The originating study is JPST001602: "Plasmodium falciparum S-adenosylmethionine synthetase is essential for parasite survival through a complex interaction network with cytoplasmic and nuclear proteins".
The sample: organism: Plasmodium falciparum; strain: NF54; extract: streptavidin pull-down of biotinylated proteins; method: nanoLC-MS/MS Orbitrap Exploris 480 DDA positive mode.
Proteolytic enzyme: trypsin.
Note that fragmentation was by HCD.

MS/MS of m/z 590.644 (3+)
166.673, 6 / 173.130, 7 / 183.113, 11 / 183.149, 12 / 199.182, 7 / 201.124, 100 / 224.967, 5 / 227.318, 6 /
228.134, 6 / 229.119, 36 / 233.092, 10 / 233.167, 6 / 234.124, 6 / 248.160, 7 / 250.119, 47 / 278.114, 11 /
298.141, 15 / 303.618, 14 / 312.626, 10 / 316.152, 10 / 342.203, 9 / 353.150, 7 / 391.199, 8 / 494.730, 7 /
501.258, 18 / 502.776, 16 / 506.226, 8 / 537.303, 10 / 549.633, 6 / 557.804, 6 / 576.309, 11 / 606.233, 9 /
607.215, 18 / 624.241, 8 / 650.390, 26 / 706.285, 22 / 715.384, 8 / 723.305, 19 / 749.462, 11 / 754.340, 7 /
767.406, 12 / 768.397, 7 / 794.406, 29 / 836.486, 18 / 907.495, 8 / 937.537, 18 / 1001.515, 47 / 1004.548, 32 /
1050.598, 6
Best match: NYLDIFPIFEENKK, probability 0.99
Explained intensity: 24%; Cleavages seen: 7 of 13; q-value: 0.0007
Peak annotations:
mz,ion
250.119,a2
278.114,b2
342.203,internal-LDI
391.199,b3
502.776,y8++
506.226,b4
576.309,y9++
794.406,y6
907.495,y7
1004.548,y8